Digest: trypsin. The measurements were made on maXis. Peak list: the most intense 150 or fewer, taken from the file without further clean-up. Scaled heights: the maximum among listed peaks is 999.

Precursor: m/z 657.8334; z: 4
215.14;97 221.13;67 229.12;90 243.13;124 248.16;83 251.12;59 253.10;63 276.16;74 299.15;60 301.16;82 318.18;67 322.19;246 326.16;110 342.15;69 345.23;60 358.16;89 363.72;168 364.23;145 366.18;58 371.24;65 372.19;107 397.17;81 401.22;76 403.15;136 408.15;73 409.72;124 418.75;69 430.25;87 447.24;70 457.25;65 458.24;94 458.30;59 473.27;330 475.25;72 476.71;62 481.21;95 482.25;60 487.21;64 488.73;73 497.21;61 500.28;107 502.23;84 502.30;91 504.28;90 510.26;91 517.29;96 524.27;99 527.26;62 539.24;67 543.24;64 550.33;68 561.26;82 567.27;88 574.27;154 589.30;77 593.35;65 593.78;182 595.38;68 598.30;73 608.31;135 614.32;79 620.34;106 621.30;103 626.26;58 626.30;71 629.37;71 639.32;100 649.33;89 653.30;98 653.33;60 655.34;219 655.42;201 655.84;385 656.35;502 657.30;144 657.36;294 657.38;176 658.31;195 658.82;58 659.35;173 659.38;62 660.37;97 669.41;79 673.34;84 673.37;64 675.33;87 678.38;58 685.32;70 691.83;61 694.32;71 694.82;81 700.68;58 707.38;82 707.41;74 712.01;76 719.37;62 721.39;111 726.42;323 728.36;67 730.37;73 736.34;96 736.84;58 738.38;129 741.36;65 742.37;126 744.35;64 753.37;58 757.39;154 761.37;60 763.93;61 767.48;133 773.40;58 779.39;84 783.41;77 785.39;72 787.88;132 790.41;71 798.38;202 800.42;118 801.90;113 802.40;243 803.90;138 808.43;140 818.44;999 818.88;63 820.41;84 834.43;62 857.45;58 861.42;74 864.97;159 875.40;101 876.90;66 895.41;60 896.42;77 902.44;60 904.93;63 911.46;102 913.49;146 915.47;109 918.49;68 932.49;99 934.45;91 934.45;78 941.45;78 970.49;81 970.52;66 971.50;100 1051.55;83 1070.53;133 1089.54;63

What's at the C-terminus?
K, lysine.

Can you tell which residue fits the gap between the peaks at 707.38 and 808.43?
Difference 101.05, in line with threonine (T) (residue mass 101.05).

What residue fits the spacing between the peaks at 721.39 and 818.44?
The difference is 97.05, which corresponds to proline (P), residue mass 97.05.

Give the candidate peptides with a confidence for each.
ILHDLDTVFKDDFHNPTFPAGTK
Confidence in the match: secure, 99%

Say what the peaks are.
818.44,y8
473.27,y5
364.23,b3
808.43,b7
787.88,y14++
409.72,y8++
800.42,y8-H2O
721.39,y7
915.47,y9-NH3
620.34,y6
932.49,y9
458.24,y9-NH3++
248.16,y2
707.38,b6
401.22,y8-NH3++
861.42,y15++
790.41,b7-H2O
653.33,p-H2O++++
902.44,y16-NH3++
366.18,int. LHD

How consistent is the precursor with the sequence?
Error in ppm: +0.9 (calculated m/z 657.8328).

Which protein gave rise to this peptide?
Phospholipase D delta (PLDDELTA, Q9C5Y0), residues 411 to 433 (other genes whose proteins hold it: 1).